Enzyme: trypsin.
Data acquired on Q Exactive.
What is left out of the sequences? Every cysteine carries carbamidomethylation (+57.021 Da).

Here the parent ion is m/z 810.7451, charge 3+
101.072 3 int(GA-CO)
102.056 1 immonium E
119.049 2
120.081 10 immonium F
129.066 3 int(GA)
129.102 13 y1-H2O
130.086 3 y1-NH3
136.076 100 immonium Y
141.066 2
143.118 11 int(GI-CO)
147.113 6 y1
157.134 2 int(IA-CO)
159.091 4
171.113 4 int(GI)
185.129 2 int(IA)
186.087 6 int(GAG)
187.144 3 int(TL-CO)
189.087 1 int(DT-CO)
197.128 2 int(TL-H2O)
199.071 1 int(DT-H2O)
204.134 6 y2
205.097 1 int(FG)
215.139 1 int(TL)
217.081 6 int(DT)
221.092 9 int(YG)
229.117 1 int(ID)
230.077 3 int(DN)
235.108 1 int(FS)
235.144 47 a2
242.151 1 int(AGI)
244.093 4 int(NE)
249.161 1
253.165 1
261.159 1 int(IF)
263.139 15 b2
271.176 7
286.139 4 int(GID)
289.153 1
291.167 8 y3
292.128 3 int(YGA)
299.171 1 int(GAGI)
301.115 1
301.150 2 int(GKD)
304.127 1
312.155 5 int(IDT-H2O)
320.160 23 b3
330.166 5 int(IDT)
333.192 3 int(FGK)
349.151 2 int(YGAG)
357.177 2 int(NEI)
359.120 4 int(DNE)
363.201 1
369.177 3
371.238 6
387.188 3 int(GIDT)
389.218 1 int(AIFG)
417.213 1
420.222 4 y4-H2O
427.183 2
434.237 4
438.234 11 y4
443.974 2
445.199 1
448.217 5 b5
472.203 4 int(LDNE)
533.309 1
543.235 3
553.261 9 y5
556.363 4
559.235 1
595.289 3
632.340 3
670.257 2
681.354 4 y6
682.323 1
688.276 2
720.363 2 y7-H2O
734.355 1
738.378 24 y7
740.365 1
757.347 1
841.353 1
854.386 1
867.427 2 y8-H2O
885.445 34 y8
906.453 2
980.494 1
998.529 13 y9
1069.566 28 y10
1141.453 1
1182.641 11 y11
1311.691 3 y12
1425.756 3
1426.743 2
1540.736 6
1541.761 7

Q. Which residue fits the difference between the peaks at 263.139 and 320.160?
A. The gap amounts to 57.021; the matching residue is glycine (G) at residue mass 57.021.

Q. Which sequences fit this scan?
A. VYGAGIDTLDNEIAIFGKDFSGK
Chance of being right: 99%